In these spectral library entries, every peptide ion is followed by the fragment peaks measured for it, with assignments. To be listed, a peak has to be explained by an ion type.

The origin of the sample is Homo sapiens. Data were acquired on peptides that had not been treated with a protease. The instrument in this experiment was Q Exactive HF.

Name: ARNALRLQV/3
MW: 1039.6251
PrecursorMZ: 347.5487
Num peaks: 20
84.045 39 imm Q-NH3
86.097 100 imm L/I
101.071 9 imm Q
112.086 10 imm R-NH3
118.086 26 y(1)
211.119 11 b(2)-NH3
228.146 11 b(2)
229.117 6 y(2)-NH3
333.196 10 b(6)-NH3++
341.708 57 b(6)++
342.186 21 b(3)
385.228 18 a(4)
398.253 11 b(7)++
413.224 25 b(4)
453.768 4 b(8)-NH3++
462.278 22 b(8)++
498.303 29 y(4)-NH3
515.327 6 y(4)
526.306 6 b(5)
611.385 7 y(5)-NH3
Conf.: almost certain

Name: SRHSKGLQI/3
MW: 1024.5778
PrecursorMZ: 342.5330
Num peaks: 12
84.045 13 imm Q-NH3
84.081 21 imm K-NH3
86.097 100 imm L/I
110.072 11 imm H
112.087 3 imm R-NH3
132.102 23 y(1)
243.133 4 y(2)-NH3
244.139 4 b(2)
318.172 6 b(6)-H2O++
327.177 4 b(6)++
381.200 4 b(3)
383.719 4 b(7)++
Conf.: highly likely